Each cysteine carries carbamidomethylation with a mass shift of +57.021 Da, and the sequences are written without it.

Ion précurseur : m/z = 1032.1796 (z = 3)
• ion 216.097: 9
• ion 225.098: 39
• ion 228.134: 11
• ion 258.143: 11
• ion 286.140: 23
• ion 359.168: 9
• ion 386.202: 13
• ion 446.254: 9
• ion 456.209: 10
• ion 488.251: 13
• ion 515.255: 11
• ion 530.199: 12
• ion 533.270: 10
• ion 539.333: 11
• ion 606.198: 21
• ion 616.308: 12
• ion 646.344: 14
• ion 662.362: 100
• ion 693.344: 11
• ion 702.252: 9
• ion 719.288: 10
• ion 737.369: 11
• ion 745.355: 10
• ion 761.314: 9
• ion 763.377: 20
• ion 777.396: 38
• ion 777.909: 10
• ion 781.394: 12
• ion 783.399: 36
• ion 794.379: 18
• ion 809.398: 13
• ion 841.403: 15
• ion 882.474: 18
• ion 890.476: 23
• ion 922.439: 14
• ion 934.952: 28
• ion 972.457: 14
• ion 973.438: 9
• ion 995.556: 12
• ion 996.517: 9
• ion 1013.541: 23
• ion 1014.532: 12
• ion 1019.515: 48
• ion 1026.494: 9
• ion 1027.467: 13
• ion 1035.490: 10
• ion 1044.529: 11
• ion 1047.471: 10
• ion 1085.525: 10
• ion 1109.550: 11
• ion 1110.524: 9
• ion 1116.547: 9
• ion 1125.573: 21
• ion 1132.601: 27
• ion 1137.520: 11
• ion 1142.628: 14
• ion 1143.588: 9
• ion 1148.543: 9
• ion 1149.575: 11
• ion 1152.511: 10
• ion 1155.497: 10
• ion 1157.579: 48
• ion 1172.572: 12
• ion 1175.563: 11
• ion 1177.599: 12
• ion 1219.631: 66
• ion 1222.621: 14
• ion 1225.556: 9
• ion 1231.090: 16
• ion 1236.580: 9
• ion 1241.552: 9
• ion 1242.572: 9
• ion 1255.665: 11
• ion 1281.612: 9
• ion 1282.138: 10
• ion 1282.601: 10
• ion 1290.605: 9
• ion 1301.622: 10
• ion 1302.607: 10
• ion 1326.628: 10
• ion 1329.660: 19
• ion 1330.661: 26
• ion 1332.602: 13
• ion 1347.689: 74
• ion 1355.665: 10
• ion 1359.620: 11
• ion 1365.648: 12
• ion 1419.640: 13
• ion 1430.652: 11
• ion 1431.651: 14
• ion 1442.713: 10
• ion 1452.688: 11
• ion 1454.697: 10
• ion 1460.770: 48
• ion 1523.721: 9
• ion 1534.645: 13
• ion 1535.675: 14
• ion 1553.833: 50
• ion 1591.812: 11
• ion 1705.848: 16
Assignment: TGVQFTFPETQSAM(+15.99)PNSLFLVHAEIEGK
Confidence in the match: very high
Modifications: oxidation on M14
Theoretical neutral mass: 3093.5117 Da
Share of listed intensity explained: 22%
Bond coverage: 14 of 27
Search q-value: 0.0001
Precursor neutral mass: 3093.517 Da
Explained peaks:
| m/z | ion |
|---|---|
| 258.143 | b3 |
| 386.202 | b4 |
| 446.254 | y4 |
| 456.209 | int. PETQ |
| 515.255 | b5-H2O |
| 533.270 | b5 |
| 616.308 | b6-H2O |
| 646.344 | y6 |
| 763.377 | b7-H2O |
| 781.394 | b7 |
| 783.399 | y7 |
| 882.474 | y8 |
| 995.556 | y9 |
| 1026.494 | precursor-NH3^3 |
| 1044.529 | y19^2 |
| 1125.573 | y10-NH3 |
| 1142.628 | y10 |
| 1157.579 | y21^2 |
| 1231.090 | y22^2 |
| 1236.580 | b11 |
| 1281.612 | y23^2 |
| 1553.833 | y14 |

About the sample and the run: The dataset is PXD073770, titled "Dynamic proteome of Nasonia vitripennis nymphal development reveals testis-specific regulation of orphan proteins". In terms of species, the sample is from Nasonia vitripennis. Protein digestion was performed with trypsin. The experiment used Q Exactive HF as its mass spectrometer.